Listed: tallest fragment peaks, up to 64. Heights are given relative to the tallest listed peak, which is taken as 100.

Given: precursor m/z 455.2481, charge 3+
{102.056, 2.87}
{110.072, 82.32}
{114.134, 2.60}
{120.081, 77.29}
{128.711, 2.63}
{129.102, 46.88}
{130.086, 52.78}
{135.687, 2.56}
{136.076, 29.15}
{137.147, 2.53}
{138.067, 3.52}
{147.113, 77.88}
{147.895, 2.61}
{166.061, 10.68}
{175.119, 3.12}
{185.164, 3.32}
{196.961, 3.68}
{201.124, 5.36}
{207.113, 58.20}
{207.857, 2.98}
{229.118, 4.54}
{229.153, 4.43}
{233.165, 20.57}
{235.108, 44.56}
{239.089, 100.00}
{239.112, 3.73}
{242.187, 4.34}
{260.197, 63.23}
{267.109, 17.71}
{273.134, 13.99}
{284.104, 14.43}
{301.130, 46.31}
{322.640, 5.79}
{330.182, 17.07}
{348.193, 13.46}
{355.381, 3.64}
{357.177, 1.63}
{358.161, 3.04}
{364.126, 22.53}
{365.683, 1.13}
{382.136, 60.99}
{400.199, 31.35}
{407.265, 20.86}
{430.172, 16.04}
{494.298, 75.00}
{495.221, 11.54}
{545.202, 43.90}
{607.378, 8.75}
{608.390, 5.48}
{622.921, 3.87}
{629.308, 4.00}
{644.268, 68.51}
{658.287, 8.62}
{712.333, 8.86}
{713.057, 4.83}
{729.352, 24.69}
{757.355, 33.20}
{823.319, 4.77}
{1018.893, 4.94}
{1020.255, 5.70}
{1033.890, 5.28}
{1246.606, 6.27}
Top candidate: VYHEDLLSFIK
Match probability: 99%
Other contenders: n/a
Modifications: none; Precursor error: +3.0 ppm; Explained intensity: 81%; Cleavages seen: 7 of 10; Measured neutral mass: 1362.722 Da
Interpreted peaks:
| m/z | ion |
|---|---|
| 102.056 | imm(E) |
| 110.072 | imm(H) |
| 120.081 | imm(F) |
| 129.102 | y1-18 |
| 130.086 | y1-17 |
| 136.076 | imm(Y) |
| 147.113 | y1 |
| 201.124 | int. LS |
| 207.113 | int. SF-28 |
| 229.118 | int. DL |
| 235.108 | int. SF |
| 239.112 | int. HE-28 |
| 242.187 | y2-18 |
| 260.197 | y2 |
| 267.109 | int. HE |
| 273.134 | int. YH-28 |
| 301.130 | int. YH |
| 322.640 | b5^2+ |
| 330.182 | int. LSF-18 |
| 348.193 | int. LSF |
| 358.161 | int. EDL |
| 364.126 | int. HED-18 |
| 382.136 | int. HED |
| 400.199 | b3 |
| 407.265 | y3 |
| 430.172 | int. YHE |
| 494.298 | y4 |
| 495.221 | int. HEDL |
| 545.202 | int. YHED |
| 607.378 | y5 |
| 644.268 | b5 |
| 729.352 | a6 |
| 757.355 | b6 |

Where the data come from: Proteolysis was carried out with trypsin. Spectra were acquired on Q Exactive.